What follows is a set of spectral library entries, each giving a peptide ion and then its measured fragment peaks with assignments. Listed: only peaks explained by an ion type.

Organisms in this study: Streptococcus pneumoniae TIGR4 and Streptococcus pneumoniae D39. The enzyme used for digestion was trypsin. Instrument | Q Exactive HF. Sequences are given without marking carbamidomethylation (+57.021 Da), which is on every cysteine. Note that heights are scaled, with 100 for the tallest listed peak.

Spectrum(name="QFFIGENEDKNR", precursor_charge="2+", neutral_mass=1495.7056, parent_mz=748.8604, peak_list={120.0810: (64, "immonium F"), 171.1140: (14, "int(IG)"), 175.1207: (10, "y(1)"), 248.1392: (31, "a(2)"), 258.1242: (26, "b(2)-H2O"), 276.1357: (25, "b(2)"), 405.1908: (17, "b(3)-H2O"), 406.1788: (15, "b(3)-NH3"), 417.2564: (34, "y(3)"), 423.1976: (25, "b(3)"), 532.2824: (17, "y(4)"), 775.3575: (15, "y(6)"), 904.4175: (10, "y(7)"), 944.4183: (10, "y(8)-NH3"), 961.4378: (100, "y(8)"), 1074.5223: (30, "y(9)"), 1221.5859: (23, "y(10)")})
Confidence in the match: near certain, 99%

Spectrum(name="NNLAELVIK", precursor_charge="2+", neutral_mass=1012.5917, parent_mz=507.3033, peak_list={72.0811: (6, "immonium V"), 84.0816: (15, "immonium K-NH3"), 86.0969: (66, "immonium L/I"), 129.1025: (28, "y(1)-H2O"), 130.0862: (24, "y(1)-NH3"), 147.1126: (54, "y(1)"), 200.1399: (12, "int(NL-CO)"), 211.0827: (4, "b(2)-H2O"), 212.0663: (61, "b(2)-NH3"), 228.1353: (5, "int(NL)"), 229.0928: (100, "b(2)"), 242.1860: (8, "y(2)-H2O"), 260.1969: (67, "y(2)"), 314.1703: (77, "int(LAE)"), 325.1505: (21, "b(3)-NH3"), 359.2656: (24, "y(3)"), 396.1905: (4, "b(4)-NH3"), 413.2407: (41, "int(AELV)"), 427.2569: (19, "int(LAEL)"), 472.3495: (24, "y(4)"), 583.3785: (7, "y(5)-H2O"), 601.3911: (29, "y(5)"), 672.4277: (43, "y(6)")})
Confidence in the match: near certain, 99%

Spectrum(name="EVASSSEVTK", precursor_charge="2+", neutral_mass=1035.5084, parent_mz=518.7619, peak_list={72.0817: (14, "immonium V"), 84.0816: (28, "immonium K-NH3"), 101.1079: (8, "immonium K"), 102.0569: (9, "a(1)"), 129.1029: (44, "y(1)-H2O"), 147.1127: (77, "y(1)"), 201.1232: (100, "a(2)"), 211.1093: (19, "b(2)-H2O"), 229.1200: (30, "b(2)"), 248.1605: (37, "y(2)"), 347.2305: (17, "y(3)"), 563.2946: (21, "y(5)"), 650.3398: (26, "y(6)"), 737.3621: (19, "y(7)"), 808.4061: (18, "y(8)")})
Confidence in the match: near certain, 99%